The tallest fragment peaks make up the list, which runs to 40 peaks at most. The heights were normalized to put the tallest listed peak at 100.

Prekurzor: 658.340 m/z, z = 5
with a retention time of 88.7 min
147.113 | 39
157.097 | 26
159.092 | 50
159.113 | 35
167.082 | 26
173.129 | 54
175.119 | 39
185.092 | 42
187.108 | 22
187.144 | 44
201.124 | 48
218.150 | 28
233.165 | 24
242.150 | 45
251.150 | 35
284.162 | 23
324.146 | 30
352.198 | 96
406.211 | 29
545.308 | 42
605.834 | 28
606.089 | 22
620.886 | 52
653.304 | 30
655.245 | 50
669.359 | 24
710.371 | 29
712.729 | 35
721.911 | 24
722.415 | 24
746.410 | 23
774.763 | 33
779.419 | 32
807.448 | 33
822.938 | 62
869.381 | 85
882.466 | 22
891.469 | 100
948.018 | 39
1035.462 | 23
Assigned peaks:
y(1)	147.113
y(2)	218.150
y(4)	406.211
y(12)^2+	620.886
y(14)^2+	721.911
y(15)^2+	779.419
y(16)^2+	822.938
y(17)^2+	891.469
y(18)^2+	948.018
y(20)^3+	712.729
y(22)^3+	774.763
b(3)	352.198
b(5)	653.304
b(7)	869.381
y(2)-NH3	201.124
y(17)-H2O^2+	882.466
b(9)-H2O	1035.462
a(2)	187.144
int(PS-CO)	157.097
int(SV-CO)	159.113
int(PS-H2O)	167.082
int(PS)	185.092
int(SV)	187.108
int(LQ)	242.150
int(LH)	251.150
int(PSV)	284.162
int(HW)	324.146
imm W	159.092
y(14)^2+ M+1	722.415
ID: TLHWDTDPSVLQLHSDSDLGRGPIKLGMAK
Assignment confidence: high, 90%
Formula: C144H231N41O45S | Calculated monoisotopic mass: 3286.6768 Da | Intensity explained: 76% | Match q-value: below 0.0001 | Protein's organism: Equus caballus

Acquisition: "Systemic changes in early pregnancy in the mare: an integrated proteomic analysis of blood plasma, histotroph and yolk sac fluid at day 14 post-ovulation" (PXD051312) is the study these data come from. This sample is of Equus caballus origin. Protease for the digest: trypsin. The peptide ions were fragmented by HCD.